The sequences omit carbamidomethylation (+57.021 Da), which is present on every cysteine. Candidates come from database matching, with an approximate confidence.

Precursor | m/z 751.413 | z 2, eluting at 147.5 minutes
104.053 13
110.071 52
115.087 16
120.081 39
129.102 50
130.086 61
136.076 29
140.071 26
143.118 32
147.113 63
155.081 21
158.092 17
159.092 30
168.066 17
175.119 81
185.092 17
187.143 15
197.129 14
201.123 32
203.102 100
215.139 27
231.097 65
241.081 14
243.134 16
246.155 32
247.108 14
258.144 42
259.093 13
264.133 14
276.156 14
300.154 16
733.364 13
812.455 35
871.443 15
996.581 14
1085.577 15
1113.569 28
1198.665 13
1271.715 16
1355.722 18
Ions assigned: y1 at 147.113, y2 at 276.156, y10 at 1271.715, b2 at 231.097, b7 at 871.443, b9 at 1113.569, b11 at 1355.722, y1-18 at 129.102, y1-17 at 130.086, y2-18 at 258.144, a2 at 203.102, a9 at 1085.577
Candidate peptides:
* TEEELLRLELEK (75%)

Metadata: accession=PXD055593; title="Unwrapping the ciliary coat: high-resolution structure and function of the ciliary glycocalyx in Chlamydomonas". The sample is from Chlamydomonas reinhardtii. Conditions of this sample: strain: M32; genotype: wild type; material: isolated cilia. enzyme=trypsin. Mass spectrometer: Q Exactive HF. Fragmentation method: HCD.